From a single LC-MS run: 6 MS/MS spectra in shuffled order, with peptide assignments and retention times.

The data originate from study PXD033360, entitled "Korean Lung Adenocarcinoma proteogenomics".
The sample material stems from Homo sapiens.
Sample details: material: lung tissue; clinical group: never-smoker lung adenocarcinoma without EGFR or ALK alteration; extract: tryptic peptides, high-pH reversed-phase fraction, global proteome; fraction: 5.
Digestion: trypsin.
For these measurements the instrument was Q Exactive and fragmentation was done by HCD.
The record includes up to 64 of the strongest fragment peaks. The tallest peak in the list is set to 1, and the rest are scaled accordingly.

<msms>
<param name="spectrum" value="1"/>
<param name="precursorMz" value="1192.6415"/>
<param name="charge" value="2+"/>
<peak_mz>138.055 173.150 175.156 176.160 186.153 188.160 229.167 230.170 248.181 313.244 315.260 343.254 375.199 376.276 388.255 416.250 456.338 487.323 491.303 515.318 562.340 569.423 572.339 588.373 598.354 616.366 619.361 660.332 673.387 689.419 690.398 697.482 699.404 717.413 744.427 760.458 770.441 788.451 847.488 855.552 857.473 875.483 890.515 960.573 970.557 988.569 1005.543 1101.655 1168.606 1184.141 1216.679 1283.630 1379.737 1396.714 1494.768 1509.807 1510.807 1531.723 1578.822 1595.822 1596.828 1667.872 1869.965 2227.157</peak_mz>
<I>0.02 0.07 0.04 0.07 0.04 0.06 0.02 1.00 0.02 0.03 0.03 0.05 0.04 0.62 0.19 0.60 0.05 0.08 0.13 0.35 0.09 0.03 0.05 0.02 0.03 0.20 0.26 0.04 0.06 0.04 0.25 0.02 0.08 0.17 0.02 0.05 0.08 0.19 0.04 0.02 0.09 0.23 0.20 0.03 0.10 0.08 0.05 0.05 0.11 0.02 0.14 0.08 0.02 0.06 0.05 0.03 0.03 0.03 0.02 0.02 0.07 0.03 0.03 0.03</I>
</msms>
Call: (+229.16)-WVTTASLLDYDTVAGADK(+229.16) (secure, 99%)
Annotation:
whole tag 230.17
y1 376.28
a1 388.26
b1 416.25
a2 487.32
y2 491.30
b2 515.32
y3 562.34
a3 588.37
b3-18 598.35
b3 616.37
y4 619.36
a4 689.42
y5 690.40
b4-18 699.40
b4 717.41
a5 760.46
b5-18 770.44
b5 788.45
a6 847.49
b6-18 857.47
b6 875.48
y7 890.52
a7 960.57
b7-18 970.56
b7 988.57
y8 1005.54
b8 1101.66
y9 1168.61
b9 1216.68
y10 1283.63
b10 1379.74
y11 1396.71
b11 1494.77
y12 1509.81
y12 iso1 1510.81
y13-18 1578.82
b12 1595.82
y13 1596.83
y14 1667.87
y16 1869.97
Looks chimeric with: (+229.16)-ILLQGTPVAQMTEDAVDAER (2+), giving y3 375.20, b2 456.34, b3 569.42, y6 660.33, b4 697.48, b6 855.55
tR = 168.1 min

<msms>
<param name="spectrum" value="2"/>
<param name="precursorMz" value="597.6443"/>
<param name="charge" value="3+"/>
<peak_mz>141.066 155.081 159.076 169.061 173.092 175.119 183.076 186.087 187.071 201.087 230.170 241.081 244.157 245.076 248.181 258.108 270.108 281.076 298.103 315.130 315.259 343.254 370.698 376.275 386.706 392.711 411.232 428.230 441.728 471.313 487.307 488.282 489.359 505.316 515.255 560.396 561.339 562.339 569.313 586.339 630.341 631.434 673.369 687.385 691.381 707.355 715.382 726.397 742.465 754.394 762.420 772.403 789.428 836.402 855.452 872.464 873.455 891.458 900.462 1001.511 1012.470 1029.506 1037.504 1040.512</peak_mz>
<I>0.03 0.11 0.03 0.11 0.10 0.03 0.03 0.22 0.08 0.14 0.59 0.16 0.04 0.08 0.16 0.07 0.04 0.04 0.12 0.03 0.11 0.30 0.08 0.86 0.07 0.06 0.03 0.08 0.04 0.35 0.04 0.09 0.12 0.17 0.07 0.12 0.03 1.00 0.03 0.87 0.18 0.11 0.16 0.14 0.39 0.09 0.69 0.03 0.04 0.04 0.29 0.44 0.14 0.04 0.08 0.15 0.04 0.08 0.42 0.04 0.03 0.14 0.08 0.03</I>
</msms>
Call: (+229.16)-LQDEGQEAEGEK(+229.16) (secure, 99%)
Annotation:
internal-EG-28 159.08
internal-EG-18 169.06
internal-EA-28 173.09
internal-EA-18 183.08
internal-GQ 186.09
internal-EG 187.07
internal-EA 201.09
whole tag 230.17
y2-18^2 244.16
internal-DE 245.08
internal-QE 258.11
internal-EGQ 315.13
a1 315.26
b1 343.25
y1 376.28
b2 471.31
y2-18 487.31
y2 505.32
y3 562.34
b3-17 569.31
b3 586.34
y4-18 673.37
a4 687.39
y4 691.38
b4 715.38
b5-18 754.39
y5 762.42
b5 772.40
a6 872.46
y6-18 873.46
y6 891.46
b6 900.46
y7-18 1001.51
b7-17 1012.47
b7 1029.51
tR = 97.8 min

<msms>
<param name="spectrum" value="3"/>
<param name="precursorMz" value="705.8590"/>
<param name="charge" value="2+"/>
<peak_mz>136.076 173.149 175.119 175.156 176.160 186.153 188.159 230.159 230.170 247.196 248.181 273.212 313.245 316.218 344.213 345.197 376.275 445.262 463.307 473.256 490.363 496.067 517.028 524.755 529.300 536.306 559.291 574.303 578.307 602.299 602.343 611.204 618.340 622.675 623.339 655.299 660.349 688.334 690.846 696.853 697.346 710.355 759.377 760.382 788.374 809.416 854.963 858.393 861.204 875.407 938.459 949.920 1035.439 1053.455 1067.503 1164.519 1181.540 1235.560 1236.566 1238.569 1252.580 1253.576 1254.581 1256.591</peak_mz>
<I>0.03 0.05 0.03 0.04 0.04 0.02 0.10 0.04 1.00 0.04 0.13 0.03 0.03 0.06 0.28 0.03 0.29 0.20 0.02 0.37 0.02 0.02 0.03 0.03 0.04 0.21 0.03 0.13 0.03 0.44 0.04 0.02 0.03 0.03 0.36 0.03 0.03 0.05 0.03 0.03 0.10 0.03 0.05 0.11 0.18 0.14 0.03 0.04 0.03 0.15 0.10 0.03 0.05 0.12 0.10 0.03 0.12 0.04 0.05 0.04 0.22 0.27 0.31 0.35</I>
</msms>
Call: (+229.16)-NEEWSC(+57.02)K(+229.16) (secure, 99%)
Annotation:
whole tag 230.17
a1 316.22
b1 344.21
y1 376.28
a2 445.26
b2 473.26
y2 536.31
a3 574.30
b3 602.30
y3 623.34
parent-18^2 696.85
parent-17^2 697.35
a4 760.38
b4 788.37
y4 809.42
b5 875.41
y5 938.46
b6 1035.44
y6 1067.50
tR = 100.1 min

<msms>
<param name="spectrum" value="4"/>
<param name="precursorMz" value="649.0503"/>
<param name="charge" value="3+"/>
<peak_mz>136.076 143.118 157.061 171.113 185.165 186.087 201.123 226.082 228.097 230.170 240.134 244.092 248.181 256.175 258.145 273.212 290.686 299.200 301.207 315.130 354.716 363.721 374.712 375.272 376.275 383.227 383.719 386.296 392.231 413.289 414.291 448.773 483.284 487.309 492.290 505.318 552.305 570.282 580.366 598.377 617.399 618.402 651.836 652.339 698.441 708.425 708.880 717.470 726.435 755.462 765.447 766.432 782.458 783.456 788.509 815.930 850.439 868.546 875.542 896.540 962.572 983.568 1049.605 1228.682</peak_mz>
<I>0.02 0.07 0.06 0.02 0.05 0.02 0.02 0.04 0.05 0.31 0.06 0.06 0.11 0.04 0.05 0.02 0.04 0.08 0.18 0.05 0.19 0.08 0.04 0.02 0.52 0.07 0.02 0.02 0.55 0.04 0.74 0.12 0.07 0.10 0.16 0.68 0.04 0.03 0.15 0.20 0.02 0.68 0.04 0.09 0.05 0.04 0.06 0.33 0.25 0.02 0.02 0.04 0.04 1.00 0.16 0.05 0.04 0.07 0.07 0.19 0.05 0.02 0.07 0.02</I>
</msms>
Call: (+229.16)-ALPSQGLSSSAVLEK(+229.16) (secure, 99%)
Annotation:
internal-GL-28 143.12
internal-GL 171.11
internal-QG 186.09
internal-LS 201.12
whole tag 230.17
internal-GLS-18 240.13
internal-GLS 258.15
a1 273.21
b1 301.21
y1 376.28
a2 386.30
b2 414.29
y2-18 487.31
y2 505.32
b4-18 580.37
b4 598.38
y3 618.40
a5 698.44
b5-18 708.43
y4 717.47
b5 726.44
a6 755.46
b6-18 765.45
y13^2 766.43
b6 783.46
y5 788.51
a7 868.55
y6 875.54
b7 896.54
y7 962.57
b8 983.57
y8 1049.61
b11 1228.68
tR = 140.6 min

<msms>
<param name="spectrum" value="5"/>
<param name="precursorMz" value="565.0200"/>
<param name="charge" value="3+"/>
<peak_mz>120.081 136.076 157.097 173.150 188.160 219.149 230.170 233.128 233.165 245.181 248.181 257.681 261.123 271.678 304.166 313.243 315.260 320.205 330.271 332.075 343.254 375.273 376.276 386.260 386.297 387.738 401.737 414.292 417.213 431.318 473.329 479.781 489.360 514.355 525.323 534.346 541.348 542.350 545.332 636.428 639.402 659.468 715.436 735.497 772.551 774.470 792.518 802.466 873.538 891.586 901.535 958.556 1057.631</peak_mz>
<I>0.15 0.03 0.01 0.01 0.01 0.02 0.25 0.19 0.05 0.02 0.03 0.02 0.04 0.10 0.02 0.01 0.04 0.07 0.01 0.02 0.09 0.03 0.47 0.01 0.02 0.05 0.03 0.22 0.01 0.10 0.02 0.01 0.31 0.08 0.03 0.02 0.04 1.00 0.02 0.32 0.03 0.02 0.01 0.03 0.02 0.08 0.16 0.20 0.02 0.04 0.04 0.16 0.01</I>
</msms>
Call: (+229.16)-LAQPYVGVFLK(+229.16) (secure, 99%)
Annotation:
F immonium 120.08
Y immonium 136.08
internal-VG 157.10
whole tag 230.17
internal-PY-28 233.13
y2^2 245.18
internal-PY 261.12
internal-GVF 304.17
a1 315.26
b1 343.25
y1 376.28
a2 386.30
b2 414.29
internal-PYVG 417.21
y2 489.36
a3 514.36
b3-17 525.32
b3 542.35
y3 636.43
b4 639.40
y4 735.50
a5 774.47
y5 792.52
b5 802.47
a6 873.54
y6 891.59
b6 901.54
b7 958.56
b8 1057.63
tR = 163.5 min

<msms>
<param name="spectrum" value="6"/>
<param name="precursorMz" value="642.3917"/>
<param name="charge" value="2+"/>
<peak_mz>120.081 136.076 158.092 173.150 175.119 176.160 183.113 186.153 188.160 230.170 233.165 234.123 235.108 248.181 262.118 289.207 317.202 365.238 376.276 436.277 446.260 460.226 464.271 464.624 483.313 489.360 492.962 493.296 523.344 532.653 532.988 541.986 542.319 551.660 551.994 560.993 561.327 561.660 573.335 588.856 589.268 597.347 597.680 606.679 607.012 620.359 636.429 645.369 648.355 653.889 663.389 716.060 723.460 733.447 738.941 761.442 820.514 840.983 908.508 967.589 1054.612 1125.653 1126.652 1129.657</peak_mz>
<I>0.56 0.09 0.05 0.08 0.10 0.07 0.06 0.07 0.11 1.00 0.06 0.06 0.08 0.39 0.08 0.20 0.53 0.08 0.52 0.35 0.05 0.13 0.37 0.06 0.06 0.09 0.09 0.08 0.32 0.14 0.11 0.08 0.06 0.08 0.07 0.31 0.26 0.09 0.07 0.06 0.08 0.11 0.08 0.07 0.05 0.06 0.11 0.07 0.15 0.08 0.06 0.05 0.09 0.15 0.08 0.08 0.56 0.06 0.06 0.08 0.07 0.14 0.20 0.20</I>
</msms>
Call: (+229.16)-SFPSIFK(+229.16) (secure, 99%)
Annotation:
F immonium 120.08
whole tag 230.17
a1 289.21
b1 317.20
y1 376.28
a2 436.28
b2-18 446.26
b2 464.27
y2 523.34
b3 561.33
a4 620.36
y3 636.43
b4 648.36
y4 723.46
a5 733.45
b5 761.44
y5 820.51
b6 908.51
y6 967.59
tR = 154.4 min